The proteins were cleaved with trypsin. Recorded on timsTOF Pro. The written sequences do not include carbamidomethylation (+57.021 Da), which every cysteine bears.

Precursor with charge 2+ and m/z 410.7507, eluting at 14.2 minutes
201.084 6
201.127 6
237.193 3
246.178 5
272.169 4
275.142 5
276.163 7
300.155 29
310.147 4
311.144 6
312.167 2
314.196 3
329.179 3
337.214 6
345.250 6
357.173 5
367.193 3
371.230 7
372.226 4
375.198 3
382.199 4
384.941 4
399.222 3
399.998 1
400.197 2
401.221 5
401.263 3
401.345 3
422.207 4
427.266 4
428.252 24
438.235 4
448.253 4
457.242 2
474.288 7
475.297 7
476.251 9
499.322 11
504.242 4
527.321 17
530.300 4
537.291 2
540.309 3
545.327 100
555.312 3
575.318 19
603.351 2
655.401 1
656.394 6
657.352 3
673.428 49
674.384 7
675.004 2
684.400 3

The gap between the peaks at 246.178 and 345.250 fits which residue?
Spacing 99.072 -> valine (V), residue mass 99.068.

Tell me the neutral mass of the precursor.
819.487 Da = 2 × (m/z − 1.00728).

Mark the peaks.
201.08: int. AE; 246.18: y2; 300.16: int. AEV; 329.18: b6-NH3^2+; 337.21: y6^2+; 345.25: y3; 399.22: int. AEVV; 428.25: int. KAEV; 448.25: a4; 474.29: y4; 476.25: b4; 527.32: y5-H2O; 545.33: y5; 575.32: b5; 655.40: y6-H2O; 656.39: y6-NH3; 657.35: b6-NH3; 673.43: y6; 674.38: b6

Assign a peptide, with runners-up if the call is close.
{"FKAEVVK": "near certain, 99%"}

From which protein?
Quinol:cytochrome c oxidoreductase iron-sulfur protein (SAMN05444388_101280, A0A1M5G6W1), residues 328 to 334 (other genes whose proteins hold it: 1).

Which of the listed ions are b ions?
b4, b5 and b6.